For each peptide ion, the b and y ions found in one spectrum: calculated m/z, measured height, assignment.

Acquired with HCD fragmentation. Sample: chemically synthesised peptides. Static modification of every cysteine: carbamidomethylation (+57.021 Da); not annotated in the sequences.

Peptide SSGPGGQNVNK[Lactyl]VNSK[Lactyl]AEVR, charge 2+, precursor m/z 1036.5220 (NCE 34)
175.119 41 y1
274.187 33 y2
403.230 16 y3
474.267 27 y4
571.247 6 b7
674.383 14 y5
685.290 5 b8
761.415 24 y6
784.358 8 b9
875.458 79 y7
898.401 3 b10
920.979 13 y16^2
949.490 5 y17^2
974.527 62 y8
1098.517 5 b11
1174.643 38 y9
1288.686 100 y10
1387.754 31 y11
1501.797 41 y12
1629.855 6 y13
1686.877 7 y14
1743.898 6 y15

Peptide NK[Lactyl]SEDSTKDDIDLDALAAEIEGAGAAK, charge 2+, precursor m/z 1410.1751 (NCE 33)
147.113 22 y1
218.150 41 y2
289.187 29 y3
315.166 91 b2
346.208 70 y4
417.246 33 y5
474.267 100 y6
603.310 73 y7
646.268 20 b5
716.394 34 y8
916.473 30 y10
987.511 47 y11
1192.496 29 b10
1305.580 23 b11

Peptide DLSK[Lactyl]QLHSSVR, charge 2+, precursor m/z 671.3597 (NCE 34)
175.119 44 y1
229.118 38 b2
274.187 6 y2
316.150 6 b3
361.219 21 y3
448.251 59 y4
513.788 33 y8^2
516.266 8 b4
557.304 54 y9^2
585.310 100 y5
613.846 13 y10^2
644.325 8 b5
698.394 75 y6
757.409 6 b6
826.453 76 y7
894.468 6 b7
1026.569 29 y8
1113.601 58 y9

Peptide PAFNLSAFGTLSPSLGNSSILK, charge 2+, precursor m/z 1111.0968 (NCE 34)
147.113 20 y1
169.097 90 b2
260.197 21 y2
316.166 35 b3
430.208 87 b4
460.313 13 y4
543.293 50 b5
547.345 12 y5
630.325 10 b6
701.362 17 b7
718.409 48 y7
831.493 22 y8
918.525 11 y9
1015.578 100 y10
1102.610 52 y11
1215.694 14 y12
1316.742 12 y13
1373.763 48 y14
1520.832 39 y15
1591.869 17 y16
1678.901 23 y17

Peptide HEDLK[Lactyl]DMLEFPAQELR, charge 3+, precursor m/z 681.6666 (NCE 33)
175.119 11 y1
209.126 2 y3^2
267.109 6 b2
288.203 13 y2
348.172 6 b5^2
357.201 29 y6^2
382.136 6 b3
405.685 14 b6^2
417.246 5 y3
430.735 8 y7^2
471.205 2 b7^2
495.220 10 b4
545.304 9 y4
616.341 16 y5
695.336 10 b5
713.394 100 y6
810.363 47 b6
860.462 32 y7
941.403 38 b7
989.505 33 y8
1054.487 13 b8
1102.589 6 y9
1183.530 22 b9
1330.598 2 b10

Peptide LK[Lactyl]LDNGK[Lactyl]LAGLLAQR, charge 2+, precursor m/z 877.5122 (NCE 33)
175.119 34 y1
303.178 15 y2
314.207 100 b2
374.215 27 y3
427.292 20 b3
487.299 29 y4
542.318 9 b4
600.383 8 y5
657.404 67 y6
713.383 10 b6
728.441 69 y7
841.525 80 y8
1041.641 21 y9
1098.663 50 y10
1212.706 52 y11
1327.733 79 y12
1440.817 97 y13

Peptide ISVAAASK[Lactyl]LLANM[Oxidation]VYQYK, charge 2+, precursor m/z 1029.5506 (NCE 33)
147.113 100 y1
201.123 57 b2
310.176 91 y2
601.298 93 y4
700.366 67 y5
961.445 51 y7
1032.482 79 y8
1145.566 86 y9
1258.650 74 y10